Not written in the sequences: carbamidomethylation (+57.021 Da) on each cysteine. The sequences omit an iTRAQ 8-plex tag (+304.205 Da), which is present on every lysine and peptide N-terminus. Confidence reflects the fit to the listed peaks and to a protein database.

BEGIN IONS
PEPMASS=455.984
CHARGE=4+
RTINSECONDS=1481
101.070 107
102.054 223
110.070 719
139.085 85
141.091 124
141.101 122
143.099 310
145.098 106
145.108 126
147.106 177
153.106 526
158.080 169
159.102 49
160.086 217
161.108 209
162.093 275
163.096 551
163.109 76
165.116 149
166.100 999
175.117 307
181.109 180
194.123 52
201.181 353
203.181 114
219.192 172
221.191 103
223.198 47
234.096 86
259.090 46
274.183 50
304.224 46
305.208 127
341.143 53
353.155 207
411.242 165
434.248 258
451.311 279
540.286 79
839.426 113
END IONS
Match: EPQDAHDAIEHVR, 0.99
Theoretical neutral mass: 1819.9120 Da; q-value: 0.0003; From protein: GH11587p (Dmel\CG1324, Q9VRB7); Protein's organism: Drosophila melanogaster; Precursor neutral mass: 1819.907 Da
Ion assignments:
ion	m/z
y1	175.117
y2	274.183
y3	411.242
y4	540.286
y7	839.426
b1	434.248
internal-PQD	341.143
imm(Q)	101.070
imm(E)	102.054
imm(H)	110.070
cleaved tag	305.208

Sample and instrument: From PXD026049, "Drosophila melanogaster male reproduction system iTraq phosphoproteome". Organism of origin: Drosophila melanogaster. Sample conditions: material: male reproductive system (testis, accessory gland, ejaculatory duct, ejaculatory bulb); extract: TiO2 phosphopeptide enrichment; mixed conditions: Wolbachia wMel-infected and uninfected males, 3 replicates each. The protease used was trypsin. Run on Q Exactive HF, fragmented with HCD.